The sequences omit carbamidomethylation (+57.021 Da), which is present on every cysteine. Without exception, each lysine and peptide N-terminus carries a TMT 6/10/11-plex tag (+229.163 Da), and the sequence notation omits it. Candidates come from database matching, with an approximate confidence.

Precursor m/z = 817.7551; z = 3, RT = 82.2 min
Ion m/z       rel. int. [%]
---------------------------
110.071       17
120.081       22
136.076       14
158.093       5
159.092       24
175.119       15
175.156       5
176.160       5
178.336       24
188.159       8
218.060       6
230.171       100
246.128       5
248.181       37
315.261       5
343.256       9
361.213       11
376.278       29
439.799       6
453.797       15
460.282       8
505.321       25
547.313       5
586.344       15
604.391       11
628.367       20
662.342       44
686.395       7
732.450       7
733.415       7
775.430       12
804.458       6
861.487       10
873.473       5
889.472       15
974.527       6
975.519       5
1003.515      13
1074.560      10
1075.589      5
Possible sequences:
#1 MVSDINNAWGCLEQVEK	0.99
Theoretical neutral mass: 2450.2340 Da
Share of listed intensity explained: 55%
From protein: Alpha-actinin-1 (ACTN1, P12814)
Residues: 360-376
Precursor neutral mass: 2450.243 Da
Peaks accounted for: 159.092 is imm(W) | 230.171 is tag ion | 361.213 is b1 | 376.278 is y1 | 460.282 is b2 | 505.321 is y2 | 547.313 is b3 | 604.391 is y3 | 662.342 is b4 | 732.450 is y4 | 775.430 is b5 | 861.487 is y5 | 889.472 is b6 | 975.519 is a7 | 1003.515 is b7 | 1074.560 is b8

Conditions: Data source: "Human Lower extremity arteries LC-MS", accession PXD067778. The sample was taken from Homo sapiens. The study screens proteins in lower extremity arteries from patients with type 2 diabetes and from non-diabetic controls to find therapeutic targets for diabetic vascular complications. Three diabetic and three control artery samples, obtained at amputation, were labelled with a 6-plex TMT and measured together in repeated injections. The sample: material: lower extremity artery. Protein cleavage by trypsin. Measured on TripleTOF 5600 (HCD).